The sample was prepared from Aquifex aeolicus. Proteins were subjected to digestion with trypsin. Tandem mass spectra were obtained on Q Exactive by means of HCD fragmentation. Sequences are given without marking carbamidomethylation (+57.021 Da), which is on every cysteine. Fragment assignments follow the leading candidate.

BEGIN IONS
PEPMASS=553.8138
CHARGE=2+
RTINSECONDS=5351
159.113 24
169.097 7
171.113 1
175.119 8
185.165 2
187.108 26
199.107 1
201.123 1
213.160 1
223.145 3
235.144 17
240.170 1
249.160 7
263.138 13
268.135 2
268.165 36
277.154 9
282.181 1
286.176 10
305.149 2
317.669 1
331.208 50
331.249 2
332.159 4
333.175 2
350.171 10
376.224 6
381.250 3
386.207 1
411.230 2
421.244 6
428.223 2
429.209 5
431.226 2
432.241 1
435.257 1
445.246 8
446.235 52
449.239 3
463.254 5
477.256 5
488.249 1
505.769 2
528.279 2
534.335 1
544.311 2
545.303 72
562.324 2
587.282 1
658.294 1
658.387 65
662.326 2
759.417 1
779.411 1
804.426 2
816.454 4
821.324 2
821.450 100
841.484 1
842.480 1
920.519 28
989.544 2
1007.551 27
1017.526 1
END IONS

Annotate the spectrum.
y1 175.119
y3 331.208
y4 446.235
y5 545.303
y6 658.387
y7 821.450
y7²⁺ 411.230
y8 920.519
y9 1007.551
b2 187.108
b3 286.176
b4 449.239
b5 562.324
y4-H2O 428.223
y4-NH3 429.209
y5-NH3 528.279
y7-NH3 804.426
y9-H2O 989.544
b2-H2O 169.097
b3-H2O 268.165
b4-H2O 431.226
b5-H2O 544.311
a2 159.113
a4 421.244
internal LV-CO 185.165
internal LV 213.160
internal VY-CO 235.144
internal YL-CO 249.160
internal VY 263.138
internal YL 277.154
internal SVY-H2O 332.159
internal SVY 350.171
internal VYL 376.224
internal SVYL 463.254

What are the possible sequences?
1) VSVYLVN[Deamidated]GVR - 99%

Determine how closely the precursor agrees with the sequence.
Computed m/z 553.8139, giving -0.1 ppm error.

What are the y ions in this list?
y1, y3, y4, y5, y6, y7, y8 and y9.